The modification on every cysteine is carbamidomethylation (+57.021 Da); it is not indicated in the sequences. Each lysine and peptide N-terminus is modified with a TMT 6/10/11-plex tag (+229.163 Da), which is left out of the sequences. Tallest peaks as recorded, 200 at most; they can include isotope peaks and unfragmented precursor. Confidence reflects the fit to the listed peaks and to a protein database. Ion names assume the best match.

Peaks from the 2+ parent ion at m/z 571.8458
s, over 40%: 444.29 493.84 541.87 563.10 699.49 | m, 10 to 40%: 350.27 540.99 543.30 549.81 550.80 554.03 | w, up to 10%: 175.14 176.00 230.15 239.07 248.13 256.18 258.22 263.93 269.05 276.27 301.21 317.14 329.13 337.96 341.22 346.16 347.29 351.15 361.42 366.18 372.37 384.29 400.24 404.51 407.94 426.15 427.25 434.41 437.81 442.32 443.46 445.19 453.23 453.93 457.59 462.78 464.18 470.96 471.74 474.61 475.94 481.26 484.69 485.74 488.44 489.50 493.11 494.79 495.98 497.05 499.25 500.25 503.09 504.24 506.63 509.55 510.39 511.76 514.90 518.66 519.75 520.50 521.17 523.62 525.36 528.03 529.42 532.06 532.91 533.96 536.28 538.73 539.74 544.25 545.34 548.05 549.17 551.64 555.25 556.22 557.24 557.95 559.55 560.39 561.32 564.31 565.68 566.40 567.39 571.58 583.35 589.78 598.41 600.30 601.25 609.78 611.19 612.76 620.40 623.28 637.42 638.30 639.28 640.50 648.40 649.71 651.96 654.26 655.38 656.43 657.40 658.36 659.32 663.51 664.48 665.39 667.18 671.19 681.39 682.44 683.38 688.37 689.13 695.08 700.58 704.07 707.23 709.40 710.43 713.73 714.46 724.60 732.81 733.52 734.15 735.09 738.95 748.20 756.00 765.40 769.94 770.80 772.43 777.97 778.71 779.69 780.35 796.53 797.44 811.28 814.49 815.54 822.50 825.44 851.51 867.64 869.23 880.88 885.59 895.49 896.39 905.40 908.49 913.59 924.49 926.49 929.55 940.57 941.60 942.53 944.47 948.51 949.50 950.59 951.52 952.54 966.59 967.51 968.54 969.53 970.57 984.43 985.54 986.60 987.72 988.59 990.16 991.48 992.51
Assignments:
  350.27 y6++ or b4++
  444.29 y4+ or b2+
  543.30 b3+
  544.25 b3+ isotope
  563.10 prec-H2O++
  699.49 y6+
  700.58 y6+ isotope
  814.49 y7+
  815.54 y7+ isotope
  950.59 b7-H2O+
  951.52 b7-H2O+ isotope
  968.54 b7+
  969.53 b7+ isotope
Sequence: VDVRPATR (95%)
Precursor error: +0.0 ppm | Matched intensity: 44% | Organism: Homo sapiens | Observed mass: 1141.677 Da | Order taken from the database: R4-T7

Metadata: Taxon: Homo sapiens. The sample: fraction: 18. Proteins were proteolysed with trypsin. Fragmentation by CID; spectra measured on Orbitrap Fusion Lumos. Fragment masses are of low resolution, good to about 0.5 m/z.